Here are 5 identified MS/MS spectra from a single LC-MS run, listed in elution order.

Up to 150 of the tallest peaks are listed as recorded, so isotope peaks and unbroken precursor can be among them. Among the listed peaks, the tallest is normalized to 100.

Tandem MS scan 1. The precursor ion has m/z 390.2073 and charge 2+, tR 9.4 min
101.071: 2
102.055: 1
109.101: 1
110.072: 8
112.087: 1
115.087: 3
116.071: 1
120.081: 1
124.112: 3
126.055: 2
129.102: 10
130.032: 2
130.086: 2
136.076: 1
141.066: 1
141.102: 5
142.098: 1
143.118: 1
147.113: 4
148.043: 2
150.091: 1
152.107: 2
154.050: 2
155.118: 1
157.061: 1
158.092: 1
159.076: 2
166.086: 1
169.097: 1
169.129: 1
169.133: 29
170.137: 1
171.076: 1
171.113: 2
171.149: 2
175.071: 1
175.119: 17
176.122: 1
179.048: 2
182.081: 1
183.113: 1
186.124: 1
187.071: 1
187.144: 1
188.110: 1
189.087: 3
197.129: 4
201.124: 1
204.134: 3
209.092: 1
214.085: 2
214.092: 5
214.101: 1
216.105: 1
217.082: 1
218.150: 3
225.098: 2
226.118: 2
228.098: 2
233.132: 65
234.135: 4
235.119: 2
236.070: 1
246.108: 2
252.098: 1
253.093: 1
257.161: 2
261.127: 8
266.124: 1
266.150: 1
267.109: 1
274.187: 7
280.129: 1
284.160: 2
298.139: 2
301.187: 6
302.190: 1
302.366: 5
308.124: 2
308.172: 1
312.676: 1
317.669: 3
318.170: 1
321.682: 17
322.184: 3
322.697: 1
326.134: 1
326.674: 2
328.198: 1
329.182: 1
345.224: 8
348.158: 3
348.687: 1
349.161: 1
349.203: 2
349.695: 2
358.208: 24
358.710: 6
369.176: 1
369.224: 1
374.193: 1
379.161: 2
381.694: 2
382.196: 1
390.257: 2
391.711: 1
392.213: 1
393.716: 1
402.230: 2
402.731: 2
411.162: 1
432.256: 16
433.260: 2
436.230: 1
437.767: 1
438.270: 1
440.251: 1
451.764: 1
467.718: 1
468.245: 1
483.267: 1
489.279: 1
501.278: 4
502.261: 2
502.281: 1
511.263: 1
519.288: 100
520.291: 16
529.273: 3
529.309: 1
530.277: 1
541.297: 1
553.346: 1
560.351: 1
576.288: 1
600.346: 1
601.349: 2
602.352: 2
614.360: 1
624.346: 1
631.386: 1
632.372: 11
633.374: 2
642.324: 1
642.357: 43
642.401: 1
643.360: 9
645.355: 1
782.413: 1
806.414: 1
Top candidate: M[+15.9949]ISSAVR
Conf.: 99%
Modifications: oxidation on M1
Chemical formula: C31H58N10O11S
Precursor mass error: -0.9 ppm
Identified fragments:
519.288,y5
233.132,a2
358.208,parent-CH4SO++
175.119,y1
432.256,y4
520.291,y5 isotope
632.372,y6
345.224,y3
261.127,b2
274.187,y2
358.710,parent-CH4SO++ isotope
234.135,a2 isotope
501.278,y5-H2O
197.129,b2-CH4SO
348.158,b3
633.374,y6 isotope
381.694,parent-NH3++
257.161,y2-NH3
246.108,int(SSA)
284.160,b3-CH4SO
228.098,int(SSA-H2O)
433.260,y4 isotope
171.113,int(AV)
159.076,int(SA)
502.261,y5-NH3
143.118,int(AV-CO)
158.092,y1-NH3
112.087,imm R-NH3
328.198,y3-NH3
382.196,parent-NH3++ isotope
176.122,y1 isotope
502.281,y5-H2O isotope
541.297,b6-CH4SO
141.066,int(SA-H2O)
201.124,int(IS)
614.360,y6-H2O
183.113,int(IS-H2O)
175.071,int(SS)
157.061,int(SS-H2O)
349.161,b3 isotope

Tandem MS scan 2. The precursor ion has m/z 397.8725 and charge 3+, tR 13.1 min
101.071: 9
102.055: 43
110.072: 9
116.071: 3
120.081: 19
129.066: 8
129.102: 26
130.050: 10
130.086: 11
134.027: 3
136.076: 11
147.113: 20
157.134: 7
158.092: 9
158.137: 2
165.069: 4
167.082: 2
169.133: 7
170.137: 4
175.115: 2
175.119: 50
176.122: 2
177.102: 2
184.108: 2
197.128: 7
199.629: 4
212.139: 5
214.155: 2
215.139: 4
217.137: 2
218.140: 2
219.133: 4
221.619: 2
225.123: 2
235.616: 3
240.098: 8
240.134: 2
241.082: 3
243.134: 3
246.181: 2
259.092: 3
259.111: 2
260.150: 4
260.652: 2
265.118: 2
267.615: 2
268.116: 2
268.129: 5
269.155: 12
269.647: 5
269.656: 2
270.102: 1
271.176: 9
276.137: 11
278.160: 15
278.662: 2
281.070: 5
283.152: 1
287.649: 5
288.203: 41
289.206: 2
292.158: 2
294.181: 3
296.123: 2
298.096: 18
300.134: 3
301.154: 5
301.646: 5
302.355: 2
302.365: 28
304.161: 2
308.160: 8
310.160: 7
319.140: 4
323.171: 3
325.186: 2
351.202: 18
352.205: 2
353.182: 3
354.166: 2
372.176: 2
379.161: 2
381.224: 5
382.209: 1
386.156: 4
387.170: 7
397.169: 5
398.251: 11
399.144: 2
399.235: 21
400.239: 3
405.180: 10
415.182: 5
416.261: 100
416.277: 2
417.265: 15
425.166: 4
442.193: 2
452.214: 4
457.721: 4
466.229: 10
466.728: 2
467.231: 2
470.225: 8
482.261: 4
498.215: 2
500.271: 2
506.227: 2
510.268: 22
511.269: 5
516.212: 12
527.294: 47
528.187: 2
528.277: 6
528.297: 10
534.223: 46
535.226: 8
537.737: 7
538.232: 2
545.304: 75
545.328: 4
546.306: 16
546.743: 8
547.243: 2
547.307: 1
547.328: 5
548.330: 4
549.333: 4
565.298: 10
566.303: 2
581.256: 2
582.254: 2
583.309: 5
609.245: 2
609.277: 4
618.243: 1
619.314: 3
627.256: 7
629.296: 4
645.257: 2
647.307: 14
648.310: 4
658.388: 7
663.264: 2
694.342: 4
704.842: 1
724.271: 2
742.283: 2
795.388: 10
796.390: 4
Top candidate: M[+15.9949]KEELEQIR
Conf.: 99%
Modifications: oxidation on M1
Chemical formula: C49H86N14O18S
Precursor mass error: -0.7 ppm
Identified fragments:
416.261,y3
545.304,y4
175.119,y1
527.294,y4-H2O
534.223,b4
102.055,imm E
288.203,y2
546.306,y4 isotope
417.265,y3 isotope
647.307,b5
516.212,b4-H2O
398.251,y3-H2O
276.137,b2
528.297,y4-H2O isotope
405.180,b3
101.071,imm Q
271.176,y2-NH3
158.092,y1-NH3
535.226,b4 isotope
470.225,b4-CH4SO
658.388,y5
387.170,b3-H2O
528.277,y4-NH3
583.309,b5-CH4SO
212.139,b2-CH4SO
629.296,b5-H2O
215.139,int(EL-CO)
648.310,b5 isotope
241.082,int(EE-H2O)
619.314,a5
259.092,int(EE)
243.134,int(EL)
289.206,y2 isotope
259.111,b2-NH3
372.176,int(EEL)
506.227,a4
354.166,int(EEL-H2O)
225.123,int(EL-H2O)
500.271,int(KEEL)
176.122,y1 isotope
267.615,b4++
547.307,y4 2nd isotope

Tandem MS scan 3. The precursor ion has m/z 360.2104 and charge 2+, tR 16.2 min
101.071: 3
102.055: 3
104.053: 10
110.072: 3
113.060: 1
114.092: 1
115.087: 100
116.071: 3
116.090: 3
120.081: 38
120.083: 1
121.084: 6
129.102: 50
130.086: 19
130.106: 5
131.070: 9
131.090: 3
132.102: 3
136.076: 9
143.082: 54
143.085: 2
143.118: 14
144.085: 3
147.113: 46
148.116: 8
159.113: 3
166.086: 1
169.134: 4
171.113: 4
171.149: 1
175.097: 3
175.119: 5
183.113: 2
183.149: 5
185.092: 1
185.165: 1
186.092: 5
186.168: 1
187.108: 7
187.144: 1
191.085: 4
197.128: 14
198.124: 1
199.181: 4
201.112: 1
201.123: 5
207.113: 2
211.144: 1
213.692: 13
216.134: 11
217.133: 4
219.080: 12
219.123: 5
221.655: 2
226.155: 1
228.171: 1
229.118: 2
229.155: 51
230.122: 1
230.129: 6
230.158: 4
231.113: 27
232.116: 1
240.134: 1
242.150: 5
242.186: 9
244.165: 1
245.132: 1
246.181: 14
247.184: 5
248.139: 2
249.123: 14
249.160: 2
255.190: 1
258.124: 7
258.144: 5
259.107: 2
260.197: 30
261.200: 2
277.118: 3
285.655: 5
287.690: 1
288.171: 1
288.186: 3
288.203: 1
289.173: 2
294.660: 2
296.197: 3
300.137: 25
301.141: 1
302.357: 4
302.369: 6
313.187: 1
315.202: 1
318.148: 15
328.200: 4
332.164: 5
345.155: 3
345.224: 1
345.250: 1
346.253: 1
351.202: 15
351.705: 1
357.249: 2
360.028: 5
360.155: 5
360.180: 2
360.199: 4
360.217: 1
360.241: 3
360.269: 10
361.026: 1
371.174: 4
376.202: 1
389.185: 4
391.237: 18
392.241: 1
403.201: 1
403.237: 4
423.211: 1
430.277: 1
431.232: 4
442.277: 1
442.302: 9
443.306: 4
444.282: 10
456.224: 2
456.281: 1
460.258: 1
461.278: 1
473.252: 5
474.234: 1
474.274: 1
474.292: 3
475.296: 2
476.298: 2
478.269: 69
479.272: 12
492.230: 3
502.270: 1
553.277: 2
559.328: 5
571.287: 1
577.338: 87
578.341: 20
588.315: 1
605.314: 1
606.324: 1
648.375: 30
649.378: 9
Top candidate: AAVSMLK
Conf.: 99%
Modifications: none
Chemical formula: C31H58N8O9S
Precursor mass error: +2.1 ppm
Identified fragments:
115.087,a2
577.338,y5
478.269,y4
143.082,b2
129.102,y1-H2O
147.113,y1
260.197,y2
648.375,y6
300.137,int(VSM-H2O)
578.341,y5 isotope
130.086,y1-NH3
391.237,y3
351.202,parent-H2O++
318.148,int(VSM)
143.118,int(AV-CO)
219.080,int(SM)
479.272,y4 isotope
104.053,imm M
649.378,y6 isotope
242.186,y2-H2O
148.116,y1 isotope
187.108,int(VS)
332.164,int(SML)
559.328,y5-H2O
130.106,y1-H2O isotope
242.150,b3
258.144,int(AVS)
171.113,int(AV)
431.232,int(VSML)
191.085,int(SM-CO)
389.185,int(AVSM)
116.090,a2 isotope
159.113,int(VS-CO)
144.085,b2 isotope
131.090,y1-NH3 isotope
261.200,y2 isotope
289.173,y5++
351.705,parent-H2O++ isotope
240.134,int(AVS-H2O)
301.141,int(VSM-H2O) isotope
460.258,y4-H2O
245.132,int(ML)
392.241,y3 isotope

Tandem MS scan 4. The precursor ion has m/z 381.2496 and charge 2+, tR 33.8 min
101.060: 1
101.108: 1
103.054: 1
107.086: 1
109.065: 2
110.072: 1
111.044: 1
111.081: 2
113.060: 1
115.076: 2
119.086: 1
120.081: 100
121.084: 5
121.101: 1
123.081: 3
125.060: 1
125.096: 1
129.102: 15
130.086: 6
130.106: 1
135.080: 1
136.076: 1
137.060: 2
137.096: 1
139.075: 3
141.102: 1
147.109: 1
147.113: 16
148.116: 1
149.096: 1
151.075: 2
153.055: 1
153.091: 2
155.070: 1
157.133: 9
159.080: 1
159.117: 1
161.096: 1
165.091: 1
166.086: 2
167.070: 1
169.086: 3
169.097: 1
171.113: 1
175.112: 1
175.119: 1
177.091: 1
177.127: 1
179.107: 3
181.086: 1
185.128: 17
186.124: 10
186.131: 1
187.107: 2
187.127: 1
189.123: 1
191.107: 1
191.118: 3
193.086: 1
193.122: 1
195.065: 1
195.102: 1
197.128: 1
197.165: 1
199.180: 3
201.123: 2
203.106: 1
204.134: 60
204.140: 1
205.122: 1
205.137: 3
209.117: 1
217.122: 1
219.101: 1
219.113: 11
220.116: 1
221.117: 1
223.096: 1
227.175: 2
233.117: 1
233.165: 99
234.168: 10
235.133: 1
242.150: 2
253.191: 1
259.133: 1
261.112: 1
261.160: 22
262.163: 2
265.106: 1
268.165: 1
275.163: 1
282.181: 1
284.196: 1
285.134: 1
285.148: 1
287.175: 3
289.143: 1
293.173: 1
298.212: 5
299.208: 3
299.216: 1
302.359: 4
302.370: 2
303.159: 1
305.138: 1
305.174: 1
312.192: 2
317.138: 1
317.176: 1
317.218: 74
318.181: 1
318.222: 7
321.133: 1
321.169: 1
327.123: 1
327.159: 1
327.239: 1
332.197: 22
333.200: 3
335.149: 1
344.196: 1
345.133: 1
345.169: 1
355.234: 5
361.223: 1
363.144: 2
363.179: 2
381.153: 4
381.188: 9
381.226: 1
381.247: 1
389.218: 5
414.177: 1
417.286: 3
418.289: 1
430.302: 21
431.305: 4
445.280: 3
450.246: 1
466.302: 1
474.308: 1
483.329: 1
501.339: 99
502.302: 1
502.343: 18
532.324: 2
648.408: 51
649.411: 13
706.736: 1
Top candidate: LFAILGK
Conf.: 99%
Modifications: none
Chemical formula: C38H64N8O8
Precursor mass error: -0.1 ppm
Identified fragments:
120.081,imm F
233.165,a2
501.339,y5
317.218,y3
204.134,y2
648.408,y6
332.197,b3
261.160,b2
430.302,y4
502.343,y5 isotope
185.128,int(AI)
147.113,y1
129.102,y1-H2O
649.411,y6 isotope
219.113,int(FA)
186.124,y2-H2O
234.168,a2 isotope
157.133,int(AI-CO)
318.222,y3 isotope
130.086,y1-NH3
298.212,int(AIL)
121.084,imm F isotope
355.234,int(AILG)
431.305,y4 isotope
333.200,b3 isotope
417.286,a4
299.208,y3-H2O
191.118,int(FA-CO)
199.180,int(IL-CO)
205.137,y2 isotope
445.280,b4
262.163,b2 isotope
227.175,int(IL)
187.107,y2-NH3
186.131,int(AI) isotope
381.247,parent++
148.116,y1 isotope
284.196,int(ILG)
101.108,imm K
299.216,int(AIL) isotope
187.127,y2-H2O isotope
418.289,a4 isotope
130.106,y1-H2O isotope
171.113,int(LG)
220.116,int(FA) isotope

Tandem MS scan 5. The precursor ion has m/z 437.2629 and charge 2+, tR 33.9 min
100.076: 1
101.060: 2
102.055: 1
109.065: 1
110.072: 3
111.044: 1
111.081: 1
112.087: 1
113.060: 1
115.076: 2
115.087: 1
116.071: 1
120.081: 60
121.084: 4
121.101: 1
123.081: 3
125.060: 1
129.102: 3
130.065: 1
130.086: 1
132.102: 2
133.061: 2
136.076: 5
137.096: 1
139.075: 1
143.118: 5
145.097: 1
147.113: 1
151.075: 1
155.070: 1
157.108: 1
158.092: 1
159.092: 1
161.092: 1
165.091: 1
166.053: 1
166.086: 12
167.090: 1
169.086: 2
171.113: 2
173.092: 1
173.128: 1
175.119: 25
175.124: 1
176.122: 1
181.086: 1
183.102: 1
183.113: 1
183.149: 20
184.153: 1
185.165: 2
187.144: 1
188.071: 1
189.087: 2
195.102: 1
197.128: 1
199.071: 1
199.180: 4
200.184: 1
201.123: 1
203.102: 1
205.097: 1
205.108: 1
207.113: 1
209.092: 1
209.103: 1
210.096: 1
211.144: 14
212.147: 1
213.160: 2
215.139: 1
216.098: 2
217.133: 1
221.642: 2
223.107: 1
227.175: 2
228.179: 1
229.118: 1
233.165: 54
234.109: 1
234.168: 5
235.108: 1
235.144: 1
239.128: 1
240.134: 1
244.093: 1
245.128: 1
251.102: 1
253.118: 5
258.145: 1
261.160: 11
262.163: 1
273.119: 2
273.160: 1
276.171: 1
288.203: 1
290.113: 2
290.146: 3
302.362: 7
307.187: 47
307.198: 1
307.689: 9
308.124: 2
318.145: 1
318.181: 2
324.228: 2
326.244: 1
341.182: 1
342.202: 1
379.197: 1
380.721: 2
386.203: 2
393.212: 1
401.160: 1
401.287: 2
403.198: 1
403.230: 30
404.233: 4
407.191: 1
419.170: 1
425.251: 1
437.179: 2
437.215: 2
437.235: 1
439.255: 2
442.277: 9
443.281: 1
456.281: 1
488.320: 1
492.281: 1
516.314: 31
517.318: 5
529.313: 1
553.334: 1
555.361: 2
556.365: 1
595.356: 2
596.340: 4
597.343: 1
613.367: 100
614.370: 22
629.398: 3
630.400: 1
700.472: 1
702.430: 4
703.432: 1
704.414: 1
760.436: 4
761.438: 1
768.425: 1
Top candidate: IFPLIDR
Conf.: 99%
Modifications: none
Chemical formula: C42H68N10O10
Precursor mass error: -0.8 ppm
Identified fragments:
613.367,y5
120.081,imm F
233.165,a2
307.187,y5++
516.314,y4
403.230,y3
175.119,y1
614.370,y5 isotope
183.149,int(PL-CO)
211.144,int(PL)
261.160,b2
307.689,y5++ isotope
517.318,y4 isotope
234.168,a2 isotope
760.436,y6
121.084,imm F isotope
596.340,y5-NH3
199.180,int(LI-CO)
404.233,y3 isotope
290.146,y2
439.255,int(PLID)
273.119,y2-NH3
227.175,int(LI)
386.203,y3-NH3
324.228,int(PLI)
595.356,y5-H2O
380.721,y6++
201.123,int(ID-CO)
184.153,int(PL-CO) isotope
176.122,y1 isotope
262.163,b2 isotope
200.184,int(LI-CO) isotope
761.438,y6 isotope
597.343,y5-NH3 isotope
229.118,int(ID)
212.147,int(PL) isotope
217.133,int(FP-CO)
158.092,y1-NH3
245.128,int(FP)
228.179,int(LI) isotope
342.202,int(LID)
112.087,imm R-NH3
157.108,y1-H2O

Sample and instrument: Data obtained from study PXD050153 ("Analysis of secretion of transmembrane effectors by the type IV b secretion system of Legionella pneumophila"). The sample originates from Legionella pneumophila. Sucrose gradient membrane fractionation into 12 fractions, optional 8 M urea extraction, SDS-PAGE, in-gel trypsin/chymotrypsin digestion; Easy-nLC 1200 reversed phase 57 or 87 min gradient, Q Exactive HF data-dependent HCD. The protease here was trypsin. Fragmentation mode: HCD.